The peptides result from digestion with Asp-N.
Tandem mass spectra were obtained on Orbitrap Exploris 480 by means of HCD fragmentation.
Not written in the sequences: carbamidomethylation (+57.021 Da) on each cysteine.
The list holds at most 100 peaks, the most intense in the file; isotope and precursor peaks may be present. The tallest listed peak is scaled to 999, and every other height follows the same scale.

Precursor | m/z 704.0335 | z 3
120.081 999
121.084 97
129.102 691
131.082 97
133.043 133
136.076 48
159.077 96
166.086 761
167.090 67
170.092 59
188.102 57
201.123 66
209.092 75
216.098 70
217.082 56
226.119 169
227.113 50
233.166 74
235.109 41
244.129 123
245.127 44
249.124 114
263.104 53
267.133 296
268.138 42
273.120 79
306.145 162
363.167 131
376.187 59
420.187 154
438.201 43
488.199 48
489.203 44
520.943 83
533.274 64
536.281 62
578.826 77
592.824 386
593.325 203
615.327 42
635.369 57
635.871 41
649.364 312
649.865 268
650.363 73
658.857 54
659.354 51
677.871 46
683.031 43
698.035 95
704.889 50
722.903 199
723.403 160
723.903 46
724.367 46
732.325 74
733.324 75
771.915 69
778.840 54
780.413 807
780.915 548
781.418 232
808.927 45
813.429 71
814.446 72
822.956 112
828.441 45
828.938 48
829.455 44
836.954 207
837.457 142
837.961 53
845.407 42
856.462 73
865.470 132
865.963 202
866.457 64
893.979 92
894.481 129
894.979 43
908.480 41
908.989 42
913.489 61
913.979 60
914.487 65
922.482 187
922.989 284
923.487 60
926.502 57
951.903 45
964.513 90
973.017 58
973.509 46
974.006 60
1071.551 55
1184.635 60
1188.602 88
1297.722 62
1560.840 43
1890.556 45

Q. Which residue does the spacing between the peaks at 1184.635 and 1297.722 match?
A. It works out to 113.087, which fits leucine or isoleucine (L/I) (residue mass 113.084).

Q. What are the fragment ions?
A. 120.081 [immonium F]; 780.413 [b14^2]; 166.086 [y1]; 780.915 [b14^2 M+1]; 592.824 [b11^2]; 649.364 [b12^2]; 267.133 [y2]; 922.989 [b18^2 M+1]; 649.865 [b12^2 M+1]; 781.418 [b14^2 M+2]; 836.954 [b15^2]; 593.325 [b11^2 M+1]; 722.903 [b13^2]; 922.482 [b18^2]; 226.119 [b2-H2O]; 306.145 [y3-H2O]; 723.403 [b13^2 M+1]; 420.187 [y5-H2O]; 837.457 [b15^2 M+1]; 865.470 [b16^2]; 363.167 [y4-H2O]; 894.481 [b17^2 M+1]; 244.129 [b2]; 249.124 [y2-H2O]; 131.082 [int GT-CO]; 121.084 [immonium F M+1]; 159.077 [int GT]; 698.035 [p-H2O^3]; 893.979 [b17^2]; 273.120 [int GGGT]; 650.363 [b12^2 M+2]; 856.462 [b16-H2O^2]; 216.098 [int GGT]; 167.090 [y1 M+1]; 914.487 [b18-NH3^2 M+1]; 533.274 [y6-H2O]; 1297.722 [b12]; 536.281 [b10^2]; 913.489 [b18-H2O^2]; 913.979 [b18-NH3^2]; 1184.635 [b11]; 923.487 [b18^2 M+2]; 376.187 [int IFD]; 973.017 [b19^2]; 1071.551 [b10]; 263.104 [int FD]; 837.961 [b15^2 M+2]; 828.938 [b15-NH3^2 M+1]; 723.903 [b13^2 M+2]; 828.441 [b15-NH3^2]; 438.201 [y5]; 894.979 [b17^2 M+2]; 268.138 [y2 M+1]; 235.109 [int FD-CO]

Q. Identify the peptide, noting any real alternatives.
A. DKKGSGERNVLIFDLGGGTF, probability 0.98

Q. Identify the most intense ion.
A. The peak at m/z 120.081 is the ion immonium F, which here means the immonium ion of phenylalanine.

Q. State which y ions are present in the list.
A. y1, y2 and y5.

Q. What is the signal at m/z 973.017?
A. The annotation at m/z 973.017 is b19^2, which stands for the first 19 residues (DKKGSGERNVLIFDLGGGT), charge 2+.